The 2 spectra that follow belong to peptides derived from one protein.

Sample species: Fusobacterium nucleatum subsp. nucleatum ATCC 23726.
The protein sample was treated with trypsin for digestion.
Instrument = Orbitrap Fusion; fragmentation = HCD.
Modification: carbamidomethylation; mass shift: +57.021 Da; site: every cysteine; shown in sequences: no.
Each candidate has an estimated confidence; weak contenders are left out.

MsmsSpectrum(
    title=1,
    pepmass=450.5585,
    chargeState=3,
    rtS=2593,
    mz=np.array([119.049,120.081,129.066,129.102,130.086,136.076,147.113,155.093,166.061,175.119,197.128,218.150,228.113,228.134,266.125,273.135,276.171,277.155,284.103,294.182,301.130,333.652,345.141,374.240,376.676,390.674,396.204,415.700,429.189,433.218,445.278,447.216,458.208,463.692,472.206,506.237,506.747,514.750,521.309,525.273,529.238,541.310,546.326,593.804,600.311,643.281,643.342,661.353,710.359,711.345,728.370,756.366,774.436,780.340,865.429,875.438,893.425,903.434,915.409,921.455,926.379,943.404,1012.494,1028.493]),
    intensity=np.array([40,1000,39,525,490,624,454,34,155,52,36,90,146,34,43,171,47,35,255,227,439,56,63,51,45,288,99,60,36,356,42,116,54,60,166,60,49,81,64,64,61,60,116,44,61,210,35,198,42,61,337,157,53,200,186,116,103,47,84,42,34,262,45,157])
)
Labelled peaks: 147.113 [y1 +K] | 294.182 [y2 +F] | 521.309 [y5 +GGI] | 525.273 [y9++] | 593.804 [y10++ +H] | 396.204 [y10+++] | 301.130 [b2 +YH] | 429.189 [b3 +Q] | 943.404 [b8] | 472.206 [b8++] | 129.102 [y1-H2O] | 130.086 [y1-NH3] | 276.171 [y2-H2O] | 277.155 [y2-NH3] | 926.379 [b8-NH3] | 463.692 [b8-NH3++] | 273.135 [a2] | 915.409 [a8] | 228.134 [int GGI] | 266.125 [int HQ] | 529.238 [int QERN(deam)] | 120.081 [immonium F] | 136.076 [immonium Y]
Match: YHQERN(deam)GGIFK
Certainty: 95%

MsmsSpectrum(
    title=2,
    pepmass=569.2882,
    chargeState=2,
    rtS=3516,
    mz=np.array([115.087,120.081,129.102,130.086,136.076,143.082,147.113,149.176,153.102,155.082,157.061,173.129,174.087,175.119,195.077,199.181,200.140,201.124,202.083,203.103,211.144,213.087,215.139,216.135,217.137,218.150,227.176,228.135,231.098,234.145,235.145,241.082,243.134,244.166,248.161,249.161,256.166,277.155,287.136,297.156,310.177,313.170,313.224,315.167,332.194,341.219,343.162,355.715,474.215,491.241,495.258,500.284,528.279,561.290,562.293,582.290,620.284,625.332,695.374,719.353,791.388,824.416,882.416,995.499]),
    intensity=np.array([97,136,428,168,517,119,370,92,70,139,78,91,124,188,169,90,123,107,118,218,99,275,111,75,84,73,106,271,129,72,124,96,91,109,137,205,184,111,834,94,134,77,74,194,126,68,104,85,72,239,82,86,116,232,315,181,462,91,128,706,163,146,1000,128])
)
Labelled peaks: 175.119 [y1 +R] | 491.241 [y4 +CGV] | 620.284 [y5 +E] | 719.353 [y6 +V] | 882.416 [y7 +Y] | 995.499 [y8 +I] | 143.082 [b2 +AA] | 256.166 [b3 +I] | 474.215 [y4-NH3] | 500.284 [b5-H2O] | 115.087 [a2] | 136.076 [immonium Y]
Match: AAIYVECGVR
Certainty: 99%

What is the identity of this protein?
Tyrosine phenol-lyase (tpl, Q8RHM6).

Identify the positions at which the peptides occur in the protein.
YHQERNGGIFK (131-141), AAIYVECGVR (371-380).

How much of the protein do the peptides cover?
5%, that is 21 of 460 residues.